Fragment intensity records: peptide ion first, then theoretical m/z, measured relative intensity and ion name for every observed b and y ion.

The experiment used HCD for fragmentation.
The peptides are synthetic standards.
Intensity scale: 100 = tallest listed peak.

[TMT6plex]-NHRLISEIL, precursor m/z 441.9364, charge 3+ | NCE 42
> 1079.616 / 6% b7
> 637.373 / 3% b3
> 540.312 / 52% b7++
> 481.272 / 13% b2
> 475.790 / 48% b6++
> 432.274 / 37% b5++
> 375.732 / 32% b4++
> 344.213 / 20% b1
> 319.190 / 85% b3++
> 245.186 / 7% y2
> 241.140 / 3% b2++
> 132.102 / 100% y1

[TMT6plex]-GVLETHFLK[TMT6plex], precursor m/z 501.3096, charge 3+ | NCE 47
> 773.487 / 2% y4
> 729.434 / 35% b5
> 636.428 / 46% y3
> 628.387 / 100% b4
> 499.344 / 66% b3
> 489.360 / 72% y2
> 433.750 / 5% b6++
> 386.260 / 92% b2
> 376.276 / 73% y1
> 287.192 / 29% b1

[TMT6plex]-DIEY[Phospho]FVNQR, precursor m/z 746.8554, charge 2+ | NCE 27
> 1318.592 / 24% b8
> 1190.533 / 33% b7
> 1148.514 / 43% y8
> 1076.490 / 43% b6
> 1035.430 / 23% y7
> 977.422 / 23% b5
> 906.387 / 26% y6
> 830.353 / 26% b4
> 663.357 / 11% y5
> 587.324 / 38% b3
> 516.289 / 10% y4
> 458.281 / 41% b2
> 417.220 / 43% y3
> 345.197 / 100% b1
> 303.178 / 53% y2
> 175.119 / 58% y1

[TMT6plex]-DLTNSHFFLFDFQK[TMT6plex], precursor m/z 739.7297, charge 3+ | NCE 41
> 1320.719 / 2% y8
> 1173.651 / 6% y7
> 1044.531 / 1% b7
> 1026.582 / 8% y6
> 913.498 / 17% y5
> 897.463 / 8% b6
> 880.454 / 1% y12++
> 766.430 / 18% y4
> 760.404 / 100% b5
> 673.372 / 48% b4
> 652.845 / 1% b9++
> 651.403 / 33% y3
> 596.303 / 6% b8++
> 559.329 / 18% b3
> 522.769 / 21% b7++
> 504.334 / 19% y2
> 458.281 / 12% b2
> 449.235 / 60% b6++
> 376.276 / 34% y1
> 345.197 / 14% b1